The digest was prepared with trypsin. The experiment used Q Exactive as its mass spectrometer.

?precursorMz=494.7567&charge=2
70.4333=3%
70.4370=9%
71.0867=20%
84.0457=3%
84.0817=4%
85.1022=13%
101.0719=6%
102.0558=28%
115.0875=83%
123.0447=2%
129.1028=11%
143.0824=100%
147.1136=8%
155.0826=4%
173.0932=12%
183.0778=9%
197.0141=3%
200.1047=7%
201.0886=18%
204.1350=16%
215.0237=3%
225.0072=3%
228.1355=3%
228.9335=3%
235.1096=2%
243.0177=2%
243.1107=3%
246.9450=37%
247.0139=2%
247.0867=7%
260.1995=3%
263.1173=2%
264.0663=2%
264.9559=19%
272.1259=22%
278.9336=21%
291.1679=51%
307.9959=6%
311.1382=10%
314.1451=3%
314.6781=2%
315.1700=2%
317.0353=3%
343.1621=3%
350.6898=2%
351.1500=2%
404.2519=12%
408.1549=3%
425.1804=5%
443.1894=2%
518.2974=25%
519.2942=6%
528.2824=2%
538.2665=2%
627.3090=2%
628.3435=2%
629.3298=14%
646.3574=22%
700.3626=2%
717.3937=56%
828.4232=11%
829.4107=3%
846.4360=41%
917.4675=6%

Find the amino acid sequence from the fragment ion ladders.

For the precursor at m/z 494.7567 in charge state 2+, the neutral mass is 987.499 Da.

y ions read from the C-terminal end; the starting point is water plus a proton (19.018):
y1 147.1136: +128.0958 = K
y2 204.1350: +57.0214 = G
y3 291.1679: +87.0329 = S
y4 404.2519: +113.0840 = L/I
y5 518.2974: +114.0455 = N
y6 646.3574: +128.0600 = Q
y7 717.3937: +71.0363 = A
y8 846.4360: +129.0423 = E
y9 917.4675: +71.0315 = A
Delta (MH+ - last y): 71.04 = A

Series: b; read from: N-terminus; start: a proton (1.007):
b2 143.0824: +142.0751 = tentatively A + A
b3 272.1259: +129.0435 = E
b4 343.1621: +71.0362 = A

AAEAQNISGK matches; calculated mass 987.499 Da. The masses do not tell L from I, so that choice is not read from the ladders.

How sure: 99%
Peak assignments: 147.1136 is y1 | 204.1350 is y2 | 291.1679 is y3 | 404.2519 is y4 | 518.2974 is y5 | 646.3574 is y6 | 717.3937 is y7 | 846.4360 is y8 | 917.4675 is y9 | 143.0824 is b2 | 272.1259 is b3 | 343.1621 is b4 | 129.1028 is y1-H2O | 628.3435 is y6-H2O | 629.3298 is y6-NH3 | 314.6781 is y6-H2O++ | 315.1700 is y6-NH3++ | 700.3626 is y7-NH3 | 350.6898 is y7-NH3++ | 828.4232 is y8-H2O | 829.4107 is y8-NH3 | 115.0875 is a2 | 173.0932 is AE-CO internal | 183.0778 is AE-H2O internal | 200.1047 is AQ internal | 201.0886 is AE internal | 228.1355 is NI internal | 243.1107 is QN internal | 314.1451 is AQN internal | 443.1894 is EAQN internal | 84.0457 is immonium E-H2O | 84.0817 is immonium K-NH3 | 101.0719 is immonium Q | 102.0558 is immonium E